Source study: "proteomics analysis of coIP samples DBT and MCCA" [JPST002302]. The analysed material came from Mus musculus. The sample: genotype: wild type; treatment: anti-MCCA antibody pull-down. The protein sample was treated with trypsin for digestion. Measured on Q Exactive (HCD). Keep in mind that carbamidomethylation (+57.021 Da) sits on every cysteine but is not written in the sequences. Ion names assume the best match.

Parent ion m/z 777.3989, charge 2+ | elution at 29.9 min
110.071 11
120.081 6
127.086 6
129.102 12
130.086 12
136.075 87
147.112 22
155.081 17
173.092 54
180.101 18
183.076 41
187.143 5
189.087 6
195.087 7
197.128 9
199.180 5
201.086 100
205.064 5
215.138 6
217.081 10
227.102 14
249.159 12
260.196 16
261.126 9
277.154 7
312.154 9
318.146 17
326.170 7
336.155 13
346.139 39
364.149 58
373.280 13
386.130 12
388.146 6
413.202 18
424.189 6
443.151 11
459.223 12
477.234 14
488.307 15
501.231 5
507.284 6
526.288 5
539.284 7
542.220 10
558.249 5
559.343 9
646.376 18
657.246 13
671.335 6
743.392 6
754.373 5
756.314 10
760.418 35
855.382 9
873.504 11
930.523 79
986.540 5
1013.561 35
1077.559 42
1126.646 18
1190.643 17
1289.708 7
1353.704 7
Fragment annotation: 201.086 = b2, 136.075 = Imm-Y, 930.523 = y9, 364.149 = b3, 173.092 = a2, 1077.559 = y10, 183.076 = b2-H2O, 346.139 = b3-H2O, 1013.561 = y10-CH4SO, 760.418 = y7, 147.112 = y1, 1126.646 = y11-CH4SO, 646.376 = y6, 318.146 = int(LM[+15.9949]G), 1190.643 = y11, 260.196 = y2, 488.307 = y4, 477.234 = b4, 373.280 = y3, 336.155 = a3, 249.159 = int(YL-CO), 459.223 = b4-H2O, 129.102 = y1-H2O, 130.086 = y1-NH3, 873.504 = y8, 559.343 = y5, 261.126 = int(LM[+15.9949]), 1289.708 = y12-CH4SO, 539.284 = y10²⁺, 1353.704 = y12, 277.154 = int(YL), 424.189 = int(YLM[+15.9949]), 507.284 = y10-CH4SO²⁺, 388.146 = int(NSAD), 743.392 = y7-NH3, 205.064 = int(M[+15.9949]G)
First choice: [+42.0106]-SAYLM[+15.9949]GLNSADLLK
Estimated confidence: moderate
Observed mass: 1552.783 Da